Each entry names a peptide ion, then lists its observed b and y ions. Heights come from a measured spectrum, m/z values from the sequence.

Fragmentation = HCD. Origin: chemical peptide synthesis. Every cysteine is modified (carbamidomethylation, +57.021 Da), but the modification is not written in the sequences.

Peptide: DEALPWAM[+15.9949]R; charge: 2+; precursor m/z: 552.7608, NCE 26
175.119  1 y1;
245.077  30 b2;
316.114  75 b3;
322.154  1 y2;
338.665  17 y5^2;
393.191  2 y3;
395.207  4 y6^2;
429.198  10 b4;
526.251  1 b5;
579.271  3 y4;
676.324  100 y5;
789.408  7 y6;
860.445  8 y7

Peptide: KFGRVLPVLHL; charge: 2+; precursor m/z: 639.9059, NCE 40
132.102  2 y1;
269.161  100 y2;
276.171  1 b2;
351.227  6 b6^2;
382.245  8 y3;
399.753  21 b7^2;
449.287  10 b8^2;
481.313  3 y4;
489.293  13 b4;
505.829  2 b9^2;
574.359  2 b10^2;
578.366  4 y5;
588.362  6 b5;
701.446  19 b6;
798.498  4 b7;
897.567  39 b8;
1003.641  1 y9;
1010.651  37 b9;
1150.709  2 y10

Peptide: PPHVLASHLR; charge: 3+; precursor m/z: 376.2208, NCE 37
175.119  100 y1;
195.113  5 b2;
213.135  6 y3^2;
288.203  31 y2;
332.172  13 b3;
425.262  13 y3;
431.240  20 b4;
512.294  28 y4;
583.331  37 y5;
696.415  46 y6;
795.484  26 y7

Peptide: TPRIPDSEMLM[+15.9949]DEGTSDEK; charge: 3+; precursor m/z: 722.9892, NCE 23
147.113  11 y1;
276.155  14 y2;
448.727  19 b8^2;
478.214  14 y4;
514.247  51 b9^2;
570.740  40 y10^2;
570.790  51 b10^2;
636.260  71 y11^2;
644.307  60 b11^2;
701.821  26 b12^2;
765.326  19 y7;
766.342  52 b13^2;
794.853  12 b14^2;
850.337  11 y15^2;
880.353  95 y8;
896.447  79 b8;
1010.927  15 b18^2;
1027.388  100 y9;
1140.473  36 y10

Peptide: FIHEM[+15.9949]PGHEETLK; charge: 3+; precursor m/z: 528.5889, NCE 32
147.113  38 y1;
260.197  10 y2;
261.160  12 b2;
337.652  3 b5^2;
361.245  10 y3;
378.698  15 y6^2;
398.219  26 b3;
407.209  1 y7^2;
414.689  3 b7^2;
455.735  21 y8^2;
483.219  7 b8^2;
490.287  10 y4;
527.261  10 b4;
529.253  44 y9^2;
547.740  7 b9^2;
593.774  13 y10^2;
612.261  17 b10^2;
619.330  24 y5;
662.304  100 y11^2;
674.297  12 b5;
718.846  5 y12^2;
756.389  17 y6;
813.410  7 y7;
828.371  3 b7;
910.463  37 y8;
965.430  1 b8;
1057.498  8 y9;
1186.541  4 y10

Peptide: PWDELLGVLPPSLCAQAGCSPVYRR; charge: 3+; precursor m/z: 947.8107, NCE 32
175.119  10 y1;
284.139  24 b2;
399.166  35 b3;
528.209  37 b4;
597.296  2 y10^2;
641.293  18 b5;
754.377  8 b6;
811.398  4 b7;
861.414  7 y15^2;
909.941  85 y16^2;
966.483  49 y17^2;
1016.017  17 y18^2;
1044.527  100 y19^2;
1101.070  53 y20^2;
1157.612  15 y21^2;
1222.133  9 y22^2;
1279.646  20 y23^2;
1372.686  3 y24^2

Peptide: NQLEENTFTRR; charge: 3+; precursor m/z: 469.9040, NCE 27
175.119  2 y1;
243.109  12 b2;
290.172  1 y4^2;
340.696  1 y5^2;
356.193  2 b3;
397.717  9 y6^2;
432.268  1 y3;
462.238  21 y7^2;
526.760  65 y8^2;
579.336  1 y4;
583.302  100 y9^2;
647.331  6 y10^2;
923.469  1 y7

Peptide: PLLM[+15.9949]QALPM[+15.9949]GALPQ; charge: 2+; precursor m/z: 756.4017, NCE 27
147.076  5 y1;
211.144  1 b2;
244.129  100 y2;
324.228  1 b3;
357.213  6 y3;
471.264  2 b4;
485.272  1 y5;
599.322  3 b5;
670.359  8 b6;
729.360  9 y7;
783.443  31 b7;
842.444  1 y8;
880.496  1 b8;
1027.531  1 b9;
1084.553  2 b10;
1155.590  9 b11;
1268.674  25 b12

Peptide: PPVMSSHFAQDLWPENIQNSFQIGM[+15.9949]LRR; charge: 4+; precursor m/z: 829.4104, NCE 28
175.119  4 y1;
195.113  1 b2;
294.181  2 b3;
368.676  10 b7^2;
425.222  2 b4;
442.210  10 b8^2;
477.729  12 b9^2;
512.254  1 b5;
541.758  11 b10^2;
599.271  99 b11^2;
606.981  15 y15^3;
619.327  2 y10^2;
655.814  23 b12^2;
669.007  3 y16^3;
683.356  4 y11^2;
736.345  14 b7;
739.898  2 y12^2;
748.853  5 b13^2;
796.920  9 y13^2;
861.441  8 y14^2;
883.413  5 b8;
909.968  100 y15^2;
954.450  5 b9;
1003.007  19 y16^2;
1007.820  2 y25^3;
1040.843  1 y26^3;
1059.549  8 y17^2;
1073.194  3 y27^3;
1082.509  2 b10;
1117.063  7 y18^2;
1181.092  5 y19^2;
1197.536  5 b11;
1213.565  2 b21^2;
1216.611  4 y20^2;
1290.145  2 y21^2;
1310.620  7 b12;
1496.699  4 b13

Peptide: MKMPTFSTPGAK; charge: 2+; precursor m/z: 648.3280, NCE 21
147.113  1 y1;
260.143  42 b2;
372.224  5 y4;
391.183  55 b3;
453.240  4 y9^2;
473.272  1 y5;
488.236  1 b4;
518.760  18 y10^2;
560.304  3 y6;
582.808  7 y11^2;
589.284  1 b5;
707.372  1 y7;
736.352  2 b6;
808.420  3 y8;
905.473  100 y9;
924.432  2 b8;
1036.513  51 y10;
1149.543  1 b11;
1164.608  1 y11

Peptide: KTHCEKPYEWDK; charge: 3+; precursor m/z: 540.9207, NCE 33
147.113  42 y1;
230.150  9 b2;
262.140  29 y2;
328.645  3 b5^2;
367.209  11 b3;
392.692  38 b6^2;
419.193  64 y6^2;
441.219  5 b7^2;
448.219  39 y3;
483.240  5 y7^2;
522.750  5 b8^2;
527.240  8 b4;
547.761  1 y8^2;
577.262  26 y4;
587.271  12 b9^2;
627.777  27 y9^2;
656.282  30 b5;
680.311  6 b10^2;
696.306  64 y10^2;
737.825  26 b11^2;
740.325  36 y5;
746.830  69 y11^2;
784.377  22 b6;
837.378  100 y6;
965.473  8 y7;
1044.493  1 b8;
1094.515  8 y8;
1173.536  2 b9;
1254.546  15 y9

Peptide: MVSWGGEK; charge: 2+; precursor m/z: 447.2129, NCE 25
147.113  1 y1;
231.116  19 b2;
276.155  1 y2;
318.148  2 b3;
332.158  1 y6^2;
333.177  1 y3;
381.693  1 y7^2;
390.198  7 y4;
576.278  7 y5;
663.310  100 y6;
762.378  24 y7